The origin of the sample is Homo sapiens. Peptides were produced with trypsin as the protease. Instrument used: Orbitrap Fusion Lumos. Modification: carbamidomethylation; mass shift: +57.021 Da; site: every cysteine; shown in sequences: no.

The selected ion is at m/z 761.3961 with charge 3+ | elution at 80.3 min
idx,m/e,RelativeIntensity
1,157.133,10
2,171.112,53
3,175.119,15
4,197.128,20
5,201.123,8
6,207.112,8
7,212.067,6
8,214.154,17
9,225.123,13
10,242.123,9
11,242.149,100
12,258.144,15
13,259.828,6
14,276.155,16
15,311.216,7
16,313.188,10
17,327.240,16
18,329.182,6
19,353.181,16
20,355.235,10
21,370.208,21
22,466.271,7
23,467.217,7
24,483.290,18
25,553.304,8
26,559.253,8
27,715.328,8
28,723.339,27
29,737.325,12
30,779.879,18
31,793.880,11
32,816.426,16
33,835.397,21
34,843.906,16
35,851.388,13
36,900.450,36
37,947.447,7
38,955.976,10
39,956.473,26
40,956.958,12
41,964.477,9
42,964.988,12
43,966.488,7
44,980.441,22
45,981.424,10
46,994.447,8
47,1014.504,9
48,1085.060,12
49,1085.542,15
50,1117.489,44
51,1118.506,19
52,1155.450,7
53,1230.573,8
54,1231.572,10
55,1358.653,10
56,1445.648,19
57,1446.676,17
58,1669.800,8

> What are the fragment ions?
y2 at 276.155, y6 at 723.339, y7 at 851.388, y8 at 980.441, y9 at 1117.489, y9++ at 559.253, y10 at 1230.573, y11 at 1358.653, y12 at 1445.648, y13++ at 779.879, y14++ at 843.906, y15++ at 900.450, y16++ at 964.477, y19++ at 1085.060, b2 at 171.112, b3 at 242.149, b4 at 355.235, b5 at 483.290, y2-H2O at 258.144, y14-NH3 at 1669.800, y14-NH3++ at 835.397, y16-NH3++ at 955.976, b5-NH3 at 466.271, a3 at 214.154, a4 at 327.240, internal-LS at 201.123, internal-ALQ at 313.188, internal-QLS at 329.182, internal-QLQ at 370.208, y10 isotope at 1231.572

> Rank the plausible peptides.
IGALQLQLSQLHEQCSSLEK, confident, 99%